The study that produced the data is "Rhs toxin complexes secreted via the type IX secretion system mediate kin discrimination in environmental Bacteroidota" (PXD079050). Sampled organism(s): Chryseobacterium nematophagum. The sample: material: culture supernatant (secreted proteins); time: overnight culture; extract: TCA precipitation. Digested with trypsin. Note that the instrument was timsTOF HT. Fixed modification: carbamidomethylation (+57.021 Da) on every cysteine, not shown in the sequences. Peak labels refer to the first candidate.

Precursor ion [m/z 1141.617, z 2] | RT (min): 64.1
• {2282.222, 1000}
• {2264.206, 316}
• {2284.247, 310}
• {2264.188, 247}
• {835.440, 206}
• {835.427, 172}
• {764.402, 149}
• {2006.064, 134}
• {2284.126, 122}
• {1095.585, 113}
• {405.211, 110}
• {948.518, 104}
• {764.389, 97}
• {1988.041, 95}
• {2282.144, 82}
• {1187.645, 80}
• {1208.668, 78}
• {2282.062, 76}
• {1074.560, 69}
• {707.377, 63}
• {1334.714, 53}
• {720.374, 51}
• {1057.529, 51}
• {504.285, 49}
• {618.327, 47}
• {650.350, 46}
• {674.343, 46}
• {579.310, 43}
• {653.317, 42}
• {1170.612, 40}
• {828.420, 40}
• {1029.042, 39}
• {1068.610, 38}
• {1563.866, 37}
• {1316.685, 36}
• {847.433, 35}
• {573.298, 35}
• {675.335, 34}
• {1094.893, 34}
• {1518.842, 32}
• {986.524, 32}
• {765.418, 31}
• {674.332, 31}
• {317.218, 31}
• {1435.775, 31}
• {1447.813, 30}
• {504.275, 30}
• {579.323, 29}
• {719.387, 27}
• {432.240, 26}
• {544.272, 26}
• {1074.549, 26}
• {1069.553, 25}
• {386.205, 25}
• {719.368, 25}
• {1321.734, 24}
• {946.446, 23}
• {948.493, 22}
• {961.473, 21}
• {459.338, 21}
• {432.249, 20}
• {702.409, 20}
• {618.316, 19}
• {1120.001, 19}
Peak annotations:
- 317.22: y(3)
- 432.25: y(4)
- 579.31: y(5)
- 650.35: y(6)
- 707.38: y(7)
- 764.39: y(8)
- 835.43: y(9)
- 948.52: y(10)
- 1095.59: y(11)
- 1208.67: y(12)
- 1321.73: y(13)
- 1435.78: y(14)
- 1563.87: y(15)
- 2006.06: y(19)
- 405.21: b(3)
- 504.29: b(4)
- 618.33: b(5)
- 719.37: b(6)
- 847.43: b(7)
- 961.47: b(8)
- 1074.56: b(9)
- 1187.65: b(10)
- 1334.71: b(11)
- 1447.81: b(12)
- 1518.84: b(13)
- 1988.04: y(19)-H2O
- 1057.53: b(9)-NH3
- 1170.61: b(10)-NH3
- 1316.69: b(11)-H2O
- 2282.22: precursor
Match: YIQVNTQNILFIAGGAFDGIK, confident, 99%
PTMs: none
Molecular formula: C106H164N26O30
Calculated monoisotopic mass: 2281.2107 Da
Cleavages seen: 17 of 20
Protein's organism: Chryseobacterium nematophagum
Measured neutral mass: 2281.219 Da